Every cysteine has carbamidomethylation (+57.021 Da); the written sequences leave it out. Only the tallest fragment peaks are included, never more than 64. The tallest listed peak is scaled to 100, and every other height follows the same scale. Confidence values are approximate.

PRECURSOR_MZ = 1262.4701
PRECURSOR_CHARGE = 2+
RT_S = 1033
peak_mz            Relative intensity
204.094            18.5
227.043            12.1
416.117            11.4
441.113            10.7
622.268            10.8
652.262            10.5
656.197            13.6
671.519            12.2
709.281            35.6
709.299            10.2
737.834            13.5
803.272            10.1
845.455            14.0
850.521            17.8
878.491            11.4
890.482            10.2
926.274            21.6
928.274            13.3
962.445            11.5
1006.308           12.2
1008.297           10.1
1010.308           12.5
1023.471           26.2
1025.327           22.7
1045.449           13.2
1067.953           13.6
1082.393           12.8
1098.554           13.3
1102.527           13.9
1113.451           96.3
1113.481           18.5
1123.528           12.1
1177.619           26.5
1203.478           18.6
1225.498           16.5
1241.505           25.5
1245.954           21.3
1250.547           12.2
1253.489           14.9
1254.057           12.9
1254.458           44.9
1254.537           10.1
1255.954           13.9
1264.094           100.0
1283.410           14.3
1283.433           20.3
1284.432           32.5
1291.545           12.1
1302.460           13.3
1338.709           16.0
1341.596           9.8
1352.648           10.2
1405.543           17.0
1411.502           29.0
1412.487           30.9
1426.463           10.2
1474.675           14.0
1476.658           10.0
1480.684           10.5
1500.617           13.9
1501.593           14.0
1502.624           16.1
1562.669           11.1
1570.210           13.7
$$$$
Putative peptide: GNCECGSCVCVQPGSYGDTCEK
How sure: low
Matched peaks: 652.26 [y5] | 709.28 [y6] | 1006.31 [b9-H2O] | 1113.45 [y10] | 1241.51 [y11] | 1283.43 [b11] | 1411.50 [b12] | 1500.62 [y13]

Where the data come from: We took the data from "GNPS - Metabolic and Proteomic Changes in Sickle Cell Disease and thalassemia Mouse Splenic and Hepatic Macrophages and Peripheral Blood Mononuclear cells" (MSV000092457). organism=Mus musculus. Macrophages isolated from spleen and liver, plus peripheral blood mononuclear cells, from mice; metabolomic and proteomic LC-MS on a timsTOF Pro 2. Experimental condition: material: spleen macrophages; health: beta-thalassemia; genotype: Hbbth3/+ (heterozygous beta1/beta2 globin deletion). Protease for the digest: trypsin. Measured on timsTOF Pro 2.